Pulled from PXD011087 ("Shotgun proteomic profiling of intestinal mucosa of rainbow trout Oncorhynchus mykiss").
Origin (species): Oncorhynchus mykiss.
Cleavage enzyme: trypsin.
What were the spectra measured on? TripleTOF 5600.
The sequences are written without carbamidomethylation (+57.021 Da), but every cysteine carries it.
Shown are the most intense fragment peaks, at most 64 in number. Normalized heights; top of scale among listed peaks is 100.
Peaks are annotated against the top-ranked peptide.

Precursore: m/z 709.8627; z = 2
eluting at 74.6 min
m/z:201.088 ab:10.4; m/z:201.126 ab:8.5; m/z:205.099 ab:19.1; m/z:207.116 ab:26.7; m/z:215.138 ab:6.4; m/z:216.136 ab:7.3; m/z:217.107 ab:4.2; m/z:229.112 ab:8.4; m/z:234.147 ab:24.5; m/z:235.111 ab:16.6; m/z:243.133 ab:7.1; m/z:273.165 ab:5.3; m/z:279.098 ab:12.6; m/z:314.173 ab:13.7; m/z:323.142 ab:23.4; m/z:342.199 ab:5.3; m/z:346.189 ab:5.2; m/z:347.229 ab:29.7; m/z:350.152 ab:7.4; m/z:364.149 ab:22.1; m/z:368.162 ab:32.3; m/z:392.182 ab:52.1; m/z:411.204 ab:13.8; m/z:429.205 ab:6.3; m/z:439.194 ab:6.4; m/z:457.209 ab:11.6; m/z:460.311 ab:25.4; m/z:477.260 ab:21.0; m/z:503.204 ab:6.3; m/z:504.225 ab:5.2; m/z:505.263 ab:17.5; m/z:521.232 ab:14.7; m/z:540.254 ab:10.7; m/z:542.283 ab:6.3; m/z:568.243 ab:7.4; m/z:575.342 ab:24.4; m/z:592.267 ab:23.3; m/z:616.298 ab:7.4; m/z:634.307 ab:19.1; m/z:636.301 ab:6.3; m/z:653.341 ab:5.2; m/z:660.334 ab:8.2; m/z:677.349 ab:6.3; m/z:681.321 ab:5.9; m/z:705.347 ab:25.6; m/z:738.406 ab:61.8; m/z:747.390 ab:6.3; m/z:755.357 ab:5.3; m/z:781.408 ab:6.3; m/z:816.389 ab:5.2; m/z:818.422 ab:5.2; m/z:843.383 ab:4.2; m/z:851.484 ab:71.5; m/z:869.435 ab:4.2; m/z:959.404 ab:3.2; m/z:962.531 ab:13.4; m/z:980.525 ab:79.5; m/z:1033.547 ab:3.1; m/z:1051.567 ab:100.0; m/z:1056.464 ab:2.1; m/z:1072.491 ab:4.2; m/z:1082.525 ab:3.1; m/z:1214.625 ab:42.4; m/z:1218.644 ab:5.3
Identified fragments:
201.088 internal AE
205.099 b2
215.138 internal EL-CO
216.136 y2-H2O
234.147 y2
243.133 internal EL
279.098 internal YD
314.173 internal AEL
342.199 internal DII
347.229 y3
350.152 b3-H2O
364.149 internal YAE
368.162 b3
392.182 internal LYD
411.204 a4
439.194 b4
460.311 y4
505.263 internal LYDI
568.243 b5
575.342 y5
681.321 b6
738.406 y6
851.484 y7
959.404 b8
962.531 y8-H2O
980.525 y8
1033.547 y9-H2O
1051.567 y9
1072.491 b9
1214.625 y10
Best candidate: GFYAELYDIISK
P(correct): 99%
Modifications: none
Error: -1.5 ppm
Share of listed intensity explained: 69%
Backbone bonds with an ion: 9 of 11
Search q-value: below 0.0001